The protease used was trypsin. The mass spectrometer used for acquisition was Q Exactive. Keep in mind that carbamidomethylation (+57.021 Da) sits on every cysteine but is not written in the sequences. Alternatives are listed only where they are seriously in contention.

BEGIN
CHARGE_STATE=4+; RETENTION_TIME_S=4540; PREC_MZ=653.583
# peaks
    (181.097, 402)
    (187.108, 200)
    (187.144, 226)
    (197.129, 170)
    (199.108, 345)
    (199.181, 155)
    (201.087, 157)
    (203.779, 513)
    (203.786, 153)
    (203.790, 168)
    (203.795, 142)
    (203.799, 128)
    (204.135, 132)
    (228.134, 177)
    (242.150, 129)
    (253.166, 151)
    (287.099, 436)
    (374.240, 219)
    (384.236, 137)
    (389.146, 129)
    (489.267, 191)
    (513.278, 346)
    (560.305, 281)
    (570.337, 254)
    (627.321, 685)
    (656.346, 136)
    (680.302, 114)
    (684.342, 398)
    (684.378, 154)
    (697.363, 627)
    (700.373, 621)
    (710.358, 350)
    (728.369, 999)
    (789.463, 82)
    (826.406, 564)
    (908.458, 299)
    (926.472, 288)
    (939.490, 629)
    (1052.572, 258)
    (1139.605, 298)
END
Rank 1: LRNENTPTLNGDFSIIEHADNIK
Match confidence: very strong
Mods: none
Elemental formula: C112H179N33O39
Bonds covered: 13 of 22
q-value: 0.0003
Precursor neutral mass: 2610.303 Da
Interpreted peaks: 181.097: internal TP-H2O, 199.108: internal TP, 228.134: internal LN, 253.166: b2-NH3, 287.099: internal NGD, 374.240: y3, 384.236: b3, 489.267: y4, 513.278: b4, 560.305: y5, 627.321: b5, 697.363: y6, 700.373: a6, 710.358: b6-H2O, 728.369: b6, 826.406: y7, 908.458: b8-H2O, 926.472: b8, 939.490: y8, 1052.572: y9, 1139.605: y10